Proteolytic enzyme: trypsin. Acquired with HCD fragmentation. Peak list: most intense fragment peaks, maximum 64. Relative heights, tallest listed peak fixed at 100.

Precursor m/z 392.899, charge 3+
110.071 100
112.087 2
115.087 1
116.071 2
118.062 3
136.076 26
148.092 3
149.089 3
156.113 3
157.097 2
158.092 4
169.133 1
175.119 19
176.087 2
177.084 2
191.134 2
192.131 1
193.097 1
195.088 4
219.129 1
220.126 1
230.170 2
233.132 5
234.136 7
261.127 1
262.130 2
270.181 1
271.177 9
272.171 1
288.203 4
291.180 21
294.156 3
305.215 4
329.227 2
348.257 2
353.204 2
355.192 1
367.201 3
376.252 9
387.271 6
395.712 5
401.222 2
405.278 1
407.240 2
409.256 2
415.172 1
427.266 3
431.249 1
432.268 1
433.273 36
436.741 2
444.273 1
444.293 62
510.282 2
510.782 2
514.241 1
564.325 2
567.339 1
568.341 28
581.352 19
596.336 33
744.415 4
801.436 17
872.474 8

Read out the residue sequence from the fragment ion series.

Precursor m/z 392.899 at 3+ works out to 1175.675 Da neutral mass.

y series from the C-terminal end, starting value H2O + H+ (19.018):
y1 175.119: +156.101 = R
y2 288.203: +113.084 = L/I
y3 387.271: +99.068 = V
y4 444.293: +57.022 = G
y5 581.352: +137.059 = H
y6 744.415: +163.063 = Y
y7 801.436: +57.021 = G
From the end of the y ladder to the whole peptide (MH+): 375.25 = A with the terminal +304.21

The b-ion series, read from the N-terminus, with a start of 1.007 (one proton):
b1 376.252: +375.245 = A with the terminal +304.21
b2 433.273: +57.021 = G
b3 596.336: +163.063 = Y

The matching sequence is (+304.21)-AGYHGVLR, which has a calculated mass of 1175.674 Da. Caveat: nothing in these steps tells L from I.

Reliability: 0.99
Labelled peaks:
- 110.071: imm H
- 112.087: imm R-NH3
- 136.076: imm Y
- 157.097: GV internal
- 158.092: y1-NH3
- 175.119: y1
- 195.088: HG internal
- 270.181: GVL internal
- 271.177: y2-NH3
- 288.203: y2
- 291.180: y5++
- 294.156: HGV internal
- 305.215: tag ion
- 348.257: a1
- 367.201: b4++
- 376.252: b1
- 387.271: y3
- 395.712: b5++
- 401.222: y7++
- 405.278: a2
- 407.240: HGVL internal
- 415.172: GYHG internal
- 427.266: y4-NH3
- 433.273: b2
- 444.293: y4
- 564.325: y5-NH3
- 568.341: a3
- 581.352: y5
- 596.336: b3
- 744.415: y6
- 801.436: y7